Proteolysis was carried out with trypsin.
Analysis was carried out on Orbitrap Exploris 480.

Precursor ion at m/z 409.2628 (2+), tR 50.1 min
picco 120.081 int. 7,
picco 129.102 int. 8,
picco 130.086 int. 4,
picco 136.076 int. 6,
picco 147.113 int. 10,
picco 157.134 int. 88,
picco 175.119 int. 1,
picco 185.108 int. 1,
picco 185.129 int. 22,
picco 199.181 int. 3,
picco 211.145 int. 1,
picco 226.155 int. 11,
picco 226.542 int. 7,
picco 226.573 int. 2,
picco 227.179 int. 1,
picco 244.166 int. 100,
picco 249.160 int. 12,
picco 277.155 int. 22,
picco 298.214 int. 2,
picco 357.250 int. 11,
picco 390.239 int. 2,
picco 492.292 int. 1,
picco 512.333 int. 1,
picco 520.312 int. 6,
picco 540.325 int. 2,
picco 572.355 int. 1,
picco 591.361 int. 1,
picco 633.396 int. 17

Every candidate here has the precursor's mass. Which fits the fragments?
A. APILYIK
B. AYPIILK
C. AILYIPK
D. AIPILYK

Final answer: C, AILYIPK. Matched fragment ions of the b and y series: 1 for A, 1 for B, 7 for C and 3 for D.

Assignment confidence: confident
Annotated peaks: 147.11 is y1 | 244.17 is y2 | 357.25 is y3 | 520.31 is y4 | 633.40 is y5 | 185.13 is b2 | 298.21 is b3 | 129.10 is y1-H2O | 130.09 is y1-NH3 | 226.16 is y2-H2O | 157.13 is a2 | 211.15 is int(IP) | 249.16 is int(LY-CO) | 277.16 is int(LY) | 390.24 is int(ILY) | 136.08 is immonium Y